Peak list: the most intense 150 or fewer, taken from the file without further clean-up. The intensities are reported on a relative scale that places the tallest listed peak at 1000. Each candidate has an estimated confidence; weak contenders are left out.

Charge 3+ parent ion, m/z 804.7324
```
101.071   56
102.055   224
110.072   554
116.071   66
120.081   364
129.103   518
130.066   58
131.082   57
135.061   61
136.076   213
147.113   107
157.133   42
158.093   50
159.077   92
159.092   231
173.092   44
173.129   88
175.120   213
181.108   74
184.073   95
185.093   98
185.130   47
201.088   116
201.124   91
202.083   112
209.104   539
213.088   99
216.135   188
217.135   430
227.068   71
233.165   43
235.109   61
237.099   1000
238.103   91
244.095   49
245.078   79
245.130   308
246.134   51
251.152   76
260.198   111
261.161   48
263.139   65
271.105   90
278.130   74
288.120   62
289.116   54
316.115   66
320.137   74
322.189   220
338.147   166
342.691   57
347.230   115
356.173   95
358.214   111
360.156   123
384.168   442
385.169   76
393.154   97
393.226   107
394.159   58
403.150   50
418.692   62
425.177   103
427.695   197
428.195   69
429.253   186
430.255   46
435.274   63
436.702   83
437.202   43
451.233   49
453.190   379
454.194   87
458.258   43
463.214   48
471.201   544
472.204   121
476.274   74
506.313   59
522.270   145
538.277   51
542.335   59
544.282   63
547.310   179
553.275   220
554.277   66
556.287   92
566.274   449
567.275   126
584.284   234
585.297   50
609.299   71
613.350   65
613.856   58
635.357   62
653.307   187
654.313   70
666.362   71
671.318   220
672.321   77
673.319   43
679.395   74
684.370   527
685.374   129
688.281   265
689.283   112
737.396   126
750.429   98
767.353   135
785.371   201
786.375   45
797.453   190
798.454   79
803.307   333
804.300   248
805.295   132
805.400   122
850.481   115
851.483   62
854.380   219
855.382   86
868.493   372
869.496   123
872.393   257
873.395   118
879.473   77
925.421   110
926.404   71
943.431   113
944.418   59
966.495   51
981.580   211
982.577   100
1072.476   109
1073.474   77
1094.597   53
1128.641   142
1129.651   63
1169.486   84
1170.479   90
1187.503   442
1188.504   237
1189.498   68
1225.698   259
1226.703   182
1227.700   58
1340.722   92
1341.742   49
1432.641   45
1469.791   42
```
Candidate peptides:
#1 [Formyl]-AHFSISNSAEDPFIAIHAESKL	90%
PTMs: formylation on the N-terminus
Formula: C108H162N28O35
Precursor mass error: -0.2 ppm
Intensity explained: 77%
Precursor neutral mass: 2411.175 Da
Residues whose order the peaks leave open: A1-H2, N7-S8, K21-L22
Fragment assignments:
- 102.055: E immonium
- 110.072: H immonium
- 120.081: F immonium
- 131.082: int SA-CO
- 157.133: int IA-CO
- 159.077: int SA
- 173.092: int AE-CO
- 173.129: int SI-CO
- 184.073: int SN-H2O
- 185.093: int DP-CO
- 185.130: int IA
- 201.088: int AE
- 201.124: int SI
- 202.083: int SN
- 209.104: a2
- 213.088: int DP
- 216.135: int SK
- 217.135: int PF-CO
- 227.068: int ED-H2O
- 233.165: int FI-CO
- 235.109: int FS
- 237.099: b2
- 238.103: b2+i
- 245.078: int ED
- 245.130: int PF
- 246.134: int PF+i
- 251.152: int IH
- 260.198: y2
- 261.161: int FI
- 271.105: int SNS-H2O
- 288.120: int SAE
- 289.116: int SNS
- 316.115: int AED
- 320.137: int HAE-H2O
- 322.189: int AIH
- 338.147: int HAE
- 342.691: y6(2+)
- 347.230: y3
- 356.173: a3
- 358.214: int PFI
- 360.156: int DPF
- 384.168: b3
- 385.169: b3+i
- 393.226: int AIHA
- 403.150: int SAED
- 425.177: int HAES
- 427.695: b8-H2O(2+)
- 428.195: b8-H2O(2+)+i
- 429.253: int PFIA
- 430.255: int PFIA+i
- 435.274: int IAIH
- 436.702: b8(2+)
- 437.202: b8(2+)+i
- 451.233: int IHAE
- 453.190: b4-H2O
- 454.194: b4-H2O+i
- 458.258: y4-H2O
- 463.214: b9-H2O(2+)
- 471.201: b4
- 472.204: b4+i
- 476.274: y4
- 542.335: int PFIAI
- 547.310: y5
- 556.287: a5
- 566.274: b5-H2O
- 567.275: b5-H2O+i
- 584.284: b5
- 613.350: y11(2+)
- 613.856: y11(2+)+i
- 653.307: b6-H2O
- 654.313: b6-H2O+i
- 666.362: y6-H2O
- 671.318: b6
- 672.321: b6+i
- 673.319: b6+2i
- 679.395: int PFIAIH
- 684.370: y6
- 685.374: y6+i
- 767.353: b7-H2O
- 797.453: y7
- 798.454: y7+i
- 850.481: y8-H2O
- 851.483: y8-H2O+i
- 854.380: b8-H2O
- 855.382: b8-H2O+i
- 868.493: y8
- 869.496: y8+i
- 872.393: b8
- 873.395: b8+i
- 925.421: b9-H2O
- 926.404: b9-NH3
- 943.431: b9
- 981.580: y9
- 982.577: y9+i
- 1072.476: b10
- 1073.474: b10+i
- 1128.641: y10
- 1129.651: y10+i
- 1169.486: b11-H2O
- 1170.479: b11-NH3
- 1187.503: b11
- 1188.504: b11+i
- 1189.498: b11+2i
- 1225.698: y11
- 1226.703: y11+i
- 1227.700: y11+2i
- 1340.722: y12

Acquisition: Conditions of this sample: organism: human gut metagenome; material: feces; clinical group: healthy. The protease used was trypsin. Peptides were fragmented with HCD and the spectra were recorded on orbitrap.